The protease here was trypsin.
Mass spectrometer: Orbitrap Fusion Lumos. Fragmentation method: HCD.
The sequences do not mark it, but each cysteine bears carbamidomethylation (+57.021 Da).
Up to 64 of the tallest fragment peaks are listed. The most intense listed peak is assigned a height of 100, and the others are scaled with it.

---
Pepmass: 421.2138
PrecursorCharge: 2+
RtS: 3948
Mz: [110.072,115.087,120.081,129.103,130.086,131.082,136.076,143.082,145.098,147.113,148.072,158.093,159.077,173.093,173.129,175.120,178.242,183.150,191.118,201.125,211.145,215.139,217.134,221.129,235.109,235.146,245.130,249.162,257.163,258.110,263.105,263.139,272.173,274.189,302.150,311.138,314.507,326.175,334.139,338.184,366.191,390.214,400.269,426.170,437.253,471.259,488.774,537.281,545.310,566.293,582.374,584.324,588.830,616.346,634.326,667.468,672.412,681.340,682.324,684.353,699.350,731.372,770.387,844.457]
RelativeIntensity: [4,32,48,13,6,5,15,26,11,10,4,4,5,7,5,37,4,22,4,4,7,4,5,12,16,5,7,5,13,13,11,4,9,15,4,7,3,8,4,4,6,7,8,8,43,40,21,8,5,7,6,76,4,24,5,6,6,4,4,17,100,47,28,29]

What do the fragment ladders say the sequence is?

Taking the precursor at m/z 421.2138 with its charge of 2+, we get a neutral mass of 840.413 Da.

From the C-terminus, the y series, with water plus one proton (19.018) as its origin:
y1 175.120: +156.102 = R
y2 274.189: +99.069 = V
y3 437.253: +163.064 = Y
y4 584.324: +147.071 = F
y5 699.350: +115.026 = D
y6 770.387: +71.037 = A
Step from the last y ion to MH+: 71.03 = A

b series, read from the N-terminus, beginning at a proton (1.007):
b2 143.082: +142.075 = perhaps A + A
b3 258.110: +115.028 = D

The assignment is AADFYVR, and calculation gives its mass as 840.413 Da.

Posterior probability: 99%
Marked peaks:
mz,ion
115.09,a2+
120.08,immonium F
136.08,immonium Y
143.08,b2+
158.09,y1-NH3+
175.12,y1+
235.11,int. DF-CO
235.15,int. YV-CO
257.16,y2-NH3+
258.11,b3+
263.11,int. DF
263.14,int. YV
274.19,y2+
311.14,int. FY
334.14,int. ADF
426.17,int. DFY
437.25,y3+
584.32,y4+
681.34,y5-H2O+
682.32,y5-NH3+
699.35,y5+
770.39,y6+
Probable second peptide in the scan: ATFPLDSEKPR (3+, m/z 420.89): b2+ 173.09, y2+ 272.17, y3+ 400.27, y5+ 616.35, y6+ 731.37, y7+ 844.46